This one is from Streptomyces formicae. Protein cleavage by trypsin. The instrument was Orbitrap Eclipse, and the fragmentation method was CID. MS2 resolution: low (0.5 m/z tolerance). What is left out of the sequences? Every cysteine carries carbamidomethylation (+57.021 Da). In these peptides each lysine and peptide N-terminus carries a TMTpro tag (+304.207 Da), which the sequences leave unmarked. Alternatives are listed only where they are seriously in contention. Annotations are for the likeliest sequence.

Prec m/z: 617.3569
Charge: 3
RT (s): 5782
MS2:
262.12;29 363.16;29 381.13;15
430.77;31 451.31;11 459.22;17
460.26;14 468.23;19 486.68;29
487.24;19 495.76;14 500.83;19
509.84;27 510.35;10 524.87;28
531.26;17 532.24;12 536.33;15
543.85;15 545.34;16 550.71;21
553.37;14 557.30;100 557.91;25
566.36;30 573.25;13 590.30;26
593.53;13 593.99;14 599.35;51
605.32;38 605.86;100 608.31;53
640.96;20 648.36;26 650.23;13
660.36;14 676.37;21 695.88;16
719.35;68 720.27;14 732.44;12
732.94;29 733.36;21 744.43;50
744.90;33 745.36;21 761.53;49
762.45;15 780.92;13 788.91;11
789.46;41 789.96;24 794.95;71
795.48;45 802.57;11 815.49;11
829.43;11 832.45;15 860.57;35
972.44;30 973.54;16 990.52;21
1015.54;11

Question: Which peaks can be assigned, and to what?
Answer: y2+ at 262.12, y3+ at 363.16, y9++ at 495.76, b7-H2O++ at 500.83, b7++ at 509.84, y10++ at 545.34, b8-H2O++ at 557.30, b8++ at 566.36, y5-NH3+ at 573.25, y5+ at 590.30, b3+ at 648.36, y6+ at 719.35, y6+ 13C at 720.27, b11++ at 744.43, b4+ at 761.53, b4+ 13C at 762.45, b12++ at 794.95, y7+ at 832.45, b5+ at 860.57, y9+ at 990.52

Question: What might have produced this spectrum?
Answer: TIELVGTLENLTSR (confidence 0.99)